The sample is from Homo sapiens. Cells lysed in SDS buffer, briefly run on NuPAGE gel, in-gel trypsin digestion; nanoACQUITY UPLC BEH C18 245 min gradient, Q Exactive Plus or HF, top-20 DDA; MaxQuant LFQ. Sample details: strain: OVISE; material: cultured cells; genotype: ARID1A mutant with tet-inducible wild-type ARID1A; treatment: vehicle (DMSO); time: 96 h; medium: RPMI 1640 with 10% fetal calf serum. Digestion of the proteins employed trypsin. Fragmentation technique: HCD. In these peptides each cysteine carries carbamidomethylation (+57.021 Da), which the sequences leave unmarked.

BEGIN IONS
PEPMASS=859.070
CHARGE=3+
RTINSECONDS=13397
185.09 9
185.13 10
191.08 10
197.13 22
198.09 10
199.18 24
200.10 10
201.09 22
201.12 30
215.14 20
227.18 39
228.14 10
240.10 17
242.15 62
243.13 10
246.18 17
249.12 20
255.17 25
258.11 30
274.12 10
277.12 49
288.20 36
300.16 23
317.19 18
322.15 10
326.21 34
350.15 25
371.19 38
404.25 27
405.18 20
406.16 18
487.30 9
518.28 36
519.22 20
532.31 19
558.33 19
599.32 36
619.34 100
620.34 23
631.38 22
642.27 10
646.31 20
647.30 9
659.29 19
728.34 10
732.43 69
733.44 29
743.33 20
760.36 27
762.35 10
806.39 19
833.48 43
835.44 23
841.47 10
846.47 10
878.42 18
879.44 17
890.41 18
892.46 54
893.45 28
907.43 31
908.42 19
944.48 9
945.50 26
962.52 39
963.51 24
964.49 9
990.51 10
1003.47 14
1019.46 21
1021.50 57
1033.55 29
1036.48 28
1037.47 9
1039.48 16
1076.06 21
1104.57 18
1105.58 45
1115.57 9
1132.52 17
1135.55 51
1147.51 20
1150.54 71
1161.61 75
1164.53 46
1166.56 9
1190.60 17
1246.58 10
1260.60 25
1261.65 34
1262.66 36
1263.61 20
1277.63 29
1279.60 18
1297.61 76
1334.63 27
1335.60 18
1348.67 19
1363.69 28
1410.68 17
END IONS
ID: LQEFQNFEQIFEECISQSAVK with an M+1 precursor
Conf.: highly likely, 85%
Alternative assignments: something unlisted (less likely, 15%)
Modified residues: only the fixed ones
Intensity explained: 38%
Observed mass: 2574.188 Da (M+1 peak)
Order not fixed by the main ion series: L1-Q2, F4-Q5, S18-A19, V20-K21
Labelled peaks: 242.15 is b2, 246.18 is y2, 371.19 is b3, 404.25 is y4, 405.18 is int(QEF), 532.31 is y5, 619.34 is y6, 646.31 is b5, 732.43 is y7, 743.33 is b6-NH3, 760.36 is b6, 879.44 is a7, 890.41 is b7-NH3, 892.46 is y8, 907.43 is b7, 1003.47 is y9-H2O, 1019.46 is b8-NH3, 1021.50 is y9, 1036.48 is b8, 1132.52 is y10-H2O, 1147.51 is b9-NH3, 1150.54 is y10, 1164.53 is b9, 1260.60 is b10-NH3, 1277.63 is b10, 1279.60 is y11-H2O, 1297.61 is y11, 1410.68 is y12